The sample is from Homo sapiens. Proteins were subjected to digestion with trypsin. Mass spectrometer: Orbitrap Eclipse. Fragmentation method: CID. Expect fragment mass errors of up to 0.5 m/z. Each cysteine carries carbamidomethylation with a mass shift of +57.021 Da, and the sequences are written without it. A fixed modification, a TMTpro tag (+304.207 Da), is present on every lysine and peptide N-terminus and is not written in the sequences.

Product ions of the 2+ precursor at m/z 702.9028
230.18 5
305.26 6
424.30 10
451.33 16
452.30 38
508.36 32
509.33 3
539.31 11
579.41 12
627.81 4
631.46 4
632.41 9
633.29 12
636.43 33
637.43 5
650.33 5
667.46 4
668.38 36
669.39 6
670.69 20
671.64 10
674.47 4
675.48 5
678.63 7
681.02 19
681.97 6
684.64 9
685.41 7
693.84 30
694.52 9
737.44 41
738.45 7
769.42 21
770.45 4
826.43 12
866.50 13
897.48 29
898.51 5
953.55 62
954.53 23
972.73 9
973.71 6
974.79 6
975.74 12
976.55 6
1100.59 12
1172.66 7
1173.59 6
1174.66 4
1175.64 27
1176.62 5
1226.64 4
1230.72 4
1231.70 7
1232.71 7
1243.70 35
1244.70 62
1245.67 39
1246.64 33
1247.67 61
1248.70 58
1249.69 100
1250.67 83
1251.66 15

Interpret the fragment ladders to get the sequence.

The precursor m/z of 702.9028 at charge 2+ translates to a neutral mass of 1403.791 Da.

y series | from C-terminus | start H2O + H+ (19.018):
y1 451.33: +432.31 = K(+304.21)
y2 508.36: +57.03 = G
y3 579.41: +71.05 = A
y4 636.43: +57.02 = G
y5 737.44: +101.01 = T
y6 866.50: +129.06 = E
y7 953.55: +87.05 = S
Final y -> MH+: 451.25 = F with the terminal +304.21

Reading the b ions from the N-terminus, with a proton (1.007) as the start:
b1 452.30: +451.29 = F with the terminal +304.21
b2 539.31: +87.01 = S
b3 668.38: +129.07 = E
b4 769.42: +101.04 = T
b5 826.43: +57.01 = G
b6 897.48: +71.05 = A
b7 954.53: +57.05 = G
Last b ion to whole peptide (MH+, less water): 432.26 = K(+304.21)

Match: FSETGAGK, calculated mass 1403.791 Da.

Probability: 0.99
Fragment matches: 424.30: a1+ | 451.33: y1+ | 452.30: b1+ | 508.36: y2+ | 509.33: y2+ M+1 | 539.31: b2+ | 579.41: y3+ | 636.43: y4+ | 637.43: y4+ M+1 | 650.33: b3-H2O+ | 668.38: b3+ | 669.39: b3+ M+1 | 693.84: precursor-H2O++ | 737.44: y5+ | 738.45: y5+ M+1 | 769.42: b4+ | 770.45: b4+ M+1 | 826.43: b5+ | 866.50: y6+ | 897.48: b6+ | 898.51: b6+ M+1 | 953.55: y7+ | 954.53: b7+